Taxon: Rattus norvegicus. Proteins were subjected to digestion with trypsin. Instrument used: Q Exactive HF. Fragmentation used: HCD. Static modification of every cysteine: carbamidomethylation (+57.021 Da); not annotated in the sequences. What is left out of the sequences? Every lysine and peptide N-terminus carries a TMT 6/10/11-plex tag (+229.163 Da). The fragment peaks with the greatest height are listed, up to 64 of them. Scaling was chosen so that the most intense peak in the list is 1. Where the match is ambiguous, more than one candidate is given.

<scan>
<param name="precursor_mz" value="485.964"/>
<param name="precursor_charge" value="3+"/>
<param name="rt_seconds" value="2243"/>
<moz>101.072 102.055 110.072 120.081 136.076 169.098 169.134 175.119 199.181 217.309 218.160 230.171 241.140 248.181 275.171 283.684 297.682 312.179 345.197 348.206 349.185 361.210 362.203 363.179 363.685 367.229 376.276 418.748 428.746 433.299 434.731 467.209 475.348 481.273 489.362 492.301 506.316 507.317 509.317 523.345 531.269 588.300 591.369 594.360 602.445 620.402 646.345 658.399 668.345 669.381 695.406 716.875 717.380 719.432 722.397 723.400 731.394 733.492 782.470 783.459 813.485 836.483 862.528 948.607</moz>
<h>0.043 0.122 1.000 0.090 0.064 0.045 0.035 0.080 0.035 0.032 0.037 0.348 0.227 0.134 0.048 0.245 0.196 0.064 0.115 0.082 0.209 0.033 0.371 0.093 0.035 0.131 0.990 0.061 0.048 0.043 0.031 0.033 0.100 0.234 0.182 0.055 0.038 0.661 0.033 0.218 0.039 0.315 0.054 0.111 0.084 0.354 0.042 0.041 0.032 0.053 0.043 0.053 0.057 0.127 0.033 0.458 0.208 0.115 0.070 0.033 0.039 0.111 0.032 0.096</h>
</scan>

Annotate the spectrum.
102.055: imm. E, 110.072: imm. H, 230.171: cleaved tag, 241.140: b2^2, 297.682: b3^2, 362.203: b4^2, 367.229: b1, 376.276: y1, 418.748: b5^2, 481.273: b2, 507.317: y2, 594.360: b3, 620.402: y3, 695.406: a4, 723.400: b4, 733.492: y4, 836.483: b5, 862.528: y5

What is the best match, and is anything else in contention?
* HNLEILMK 0.99

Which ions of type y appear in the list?
y1, y2, y3, y4 and y5.

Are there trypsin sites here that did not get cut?
It has none.

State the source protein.
Rano class II histocompatibility antigen, B alpha chain (RT1-Ba, P20037), residues 95 to 102; number of other genes with the same peptide: 2.

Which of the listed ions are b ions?
b1, b2, b3, b4 and b5.